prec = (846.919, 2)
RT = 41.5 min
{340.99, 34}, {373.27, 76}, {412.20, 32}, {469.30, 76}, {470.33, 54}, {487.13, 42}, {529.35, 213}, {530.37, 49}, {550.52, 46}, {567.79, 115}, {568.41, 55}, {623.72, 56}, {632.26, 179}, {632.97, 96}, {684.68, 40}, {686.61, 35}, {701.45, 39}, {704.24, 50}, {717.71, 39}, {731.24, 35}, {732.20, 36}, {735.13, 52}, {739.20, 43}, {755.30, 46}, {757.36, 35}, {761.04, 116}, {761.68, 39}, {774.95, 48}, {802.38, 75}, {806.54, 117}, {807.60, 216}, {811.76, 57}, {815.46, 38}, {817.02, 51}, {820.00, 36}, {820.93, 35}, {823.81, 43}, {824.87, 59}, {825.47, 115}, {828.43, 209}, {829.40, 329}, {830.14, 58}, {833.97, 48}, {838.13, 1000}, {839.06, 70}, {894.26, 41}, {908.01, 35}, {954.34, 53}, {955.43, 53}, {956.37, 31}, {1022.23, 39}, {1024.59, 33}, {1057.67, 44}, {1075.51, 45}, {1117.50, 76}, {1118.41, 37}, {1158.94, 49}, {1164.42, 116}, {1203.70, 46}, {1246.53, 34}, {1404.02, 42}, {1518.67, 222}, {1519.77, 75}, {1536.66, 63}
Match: ATGAEEYAQQDVVRR
Certainty: almost certain, 99%
Molecular formula: C70H113N23O26
Backbone bonds with an ion: 5 of 14
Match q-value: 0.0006
Neutral mass: 1691.823 Da
Order not fixed by the main ion series: A1-T2, G3-E5, Y7-D11, V12-R14
Ions assigned: 529.35 = y4, 567.79 = y9^2, 632.26 = y10^2 +E, 761.04 = y13^2 +GAE, 1164.42 = b11, 1518.67 = b14 +VVR, 755.30 = y6-NH3, 1117.50 = y9-NH3, 704.24 = b7-H2O, 838.13 = parent-H2O^2, 530.37 = y4 13C, 1118.41 = y9-NH3 13C, 1519.77 = b14 13C

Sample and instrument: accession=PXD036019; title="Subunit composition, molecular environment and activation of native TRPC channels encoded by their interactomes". The study's record names Mus musculus and Rattus norvegicus. Experimental condition: material: brain plasma membrane-enriched fraction; extract: solubilised in ComplexioLyte CL-91. The proteins underwent trypsin digestion. MS2 resolution: low (0.5 m/z tolerance).